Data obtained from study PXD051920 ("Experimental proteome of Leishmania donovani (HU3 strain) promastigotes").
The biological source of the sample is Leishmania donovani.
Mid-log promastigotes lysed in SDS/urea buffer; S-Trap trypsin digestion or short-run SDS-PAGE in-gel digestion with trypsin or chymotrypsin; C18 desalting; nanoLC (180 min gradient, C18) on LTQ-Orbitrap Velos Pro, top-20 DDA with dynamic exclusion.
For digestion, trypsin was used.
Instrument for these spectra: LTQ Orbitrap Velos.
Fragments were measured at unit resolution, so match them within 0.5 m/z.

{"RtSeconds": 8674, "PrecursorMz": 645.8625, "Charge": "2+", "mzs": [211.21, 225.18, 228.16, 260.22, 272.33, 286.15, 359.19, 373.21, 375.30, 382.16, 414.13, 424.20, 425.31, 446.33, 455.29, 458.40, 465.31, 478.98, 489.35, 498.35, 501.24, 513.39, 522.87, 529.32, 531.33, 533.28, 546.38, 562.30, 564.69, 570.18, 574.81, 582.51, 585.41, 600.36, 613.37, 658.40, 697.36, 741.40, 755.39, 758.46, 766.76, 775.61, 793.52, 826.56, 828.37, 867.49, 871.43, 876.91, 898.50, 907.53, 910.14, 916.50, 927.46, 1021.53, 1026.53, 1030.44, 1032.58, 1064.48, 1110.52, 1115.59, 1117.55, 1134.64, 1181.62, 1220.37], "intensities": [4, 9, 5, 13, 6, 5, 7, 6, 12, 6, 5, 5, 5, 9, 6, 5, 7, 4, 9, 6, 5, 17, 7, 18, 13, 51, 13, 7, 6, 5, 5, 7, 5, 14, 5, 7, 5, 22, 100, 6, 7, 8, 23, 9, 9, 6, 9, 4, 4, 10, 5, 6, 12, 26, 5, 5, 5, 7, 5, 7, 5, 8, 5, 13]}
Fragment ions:
mz,ion
260.22,y2
375.30,y3
446.33,y4
498.35,b5
533.28,y5
741.40,b7-NH3
758.46,b7
793.52,y7
828.37,b8-NH3
898.50,b9-H2O
907.53,y8
916.50,b9
1021.53,y9
1117.55,y10-NH3
1134.64,y10
Candidate sequences:
1) GVINNFISADIK, 99%
Theoretical neutral mass: 1289.6980 Da
Backbone bonds with an ion: 8 of 11
Measured neutral mass: 1289.710 Da